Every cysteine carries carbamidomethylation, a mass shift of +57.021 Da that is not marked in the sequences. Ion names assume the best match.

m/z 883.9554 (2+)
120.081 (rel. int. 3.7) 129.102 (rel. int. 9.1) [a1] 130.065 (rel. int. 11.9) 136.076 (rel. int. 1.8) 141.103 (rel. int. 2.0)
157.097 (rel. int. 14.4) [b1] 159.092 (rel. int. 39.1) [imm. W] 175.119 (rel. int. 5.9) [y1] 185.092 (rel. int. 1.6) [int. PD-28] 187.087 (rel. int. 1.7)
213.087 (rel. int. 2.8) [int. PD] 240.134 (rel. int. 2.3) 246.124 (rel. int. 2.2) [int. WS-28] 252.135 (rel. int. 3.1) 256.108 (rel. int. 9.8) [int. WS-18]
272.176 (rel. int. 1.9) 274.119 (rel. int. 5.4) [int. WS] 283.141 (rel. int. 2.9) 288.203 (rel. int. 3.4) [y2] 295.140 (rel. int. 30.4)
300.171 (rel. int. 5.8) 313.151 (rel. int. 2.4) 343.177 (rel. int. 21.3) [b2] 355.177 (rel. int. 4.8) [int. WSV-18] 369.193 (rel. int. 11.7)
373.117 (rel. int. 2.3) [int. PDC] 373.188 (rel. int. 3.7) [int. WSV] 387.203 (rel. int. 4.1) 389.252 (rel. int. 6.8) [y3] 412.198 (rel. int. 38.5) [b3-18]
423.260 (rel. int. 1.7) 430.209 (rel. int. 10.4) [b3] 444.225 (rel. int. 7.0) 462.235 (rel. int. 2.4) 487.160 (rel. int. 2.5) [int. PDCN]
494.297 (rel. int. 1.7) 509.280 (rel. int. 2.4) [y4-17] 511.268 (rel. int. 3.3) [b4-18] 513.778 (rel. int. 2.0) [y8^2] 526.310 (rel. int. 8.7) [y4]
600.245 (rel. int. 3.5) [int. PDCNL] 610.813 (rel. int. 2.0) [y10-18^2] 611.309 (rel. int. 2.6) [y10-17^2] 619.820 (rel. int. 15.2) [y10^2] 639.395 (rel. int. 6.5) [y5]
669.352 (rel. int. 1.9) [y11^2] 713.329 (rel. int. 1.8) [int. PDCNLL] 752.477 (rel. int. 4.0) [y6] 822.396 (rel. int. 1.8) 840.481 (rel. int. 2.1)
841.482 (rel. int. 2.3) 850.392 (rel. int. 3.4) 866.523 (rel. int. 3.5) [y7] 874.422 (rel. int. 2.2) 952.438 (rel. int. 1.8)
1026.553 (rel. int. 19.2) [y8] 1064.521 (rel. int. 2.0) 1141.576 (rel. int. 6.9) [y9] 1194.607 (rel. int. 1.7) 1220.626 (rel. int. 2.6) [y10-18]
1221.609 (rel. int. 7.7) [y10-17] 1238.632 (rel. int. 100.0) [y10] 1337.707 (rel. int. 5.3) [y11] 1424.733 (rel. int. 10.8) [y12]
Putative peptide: [Carbamyl]-LWSVPDCNLLHTLR (confidence 99%)
Modifications: carbamylation on the N-terminus; Molecular formula: C78H123N23O22S; Theoretical neutral mass: 1765.8934 Da; Precursor error: +1.6 ppm; Share of listed intensity explained: 77%; Bond coverage: 13 of 13; Source protein: U4/U6 small nuclear ribonucleoprotein Prp4 (PRPF4, O43172); Position in protein: 257-270; Observed mass: 1765.896 Da; Residues whose order the peaks leave open: none

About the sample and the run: The biological material was derived from Homo sapiens. Experimental condition: clinical group: histologically normal; time: adult; material: monocytes; extract: basic reversed-phase peptide fractionation; method: basic reversed-phase fractionation, LTQ Orbitrap Elite; fraction: 05. The proteins had been digested by trypsin. The spectra were recorded with HCD fragmentation.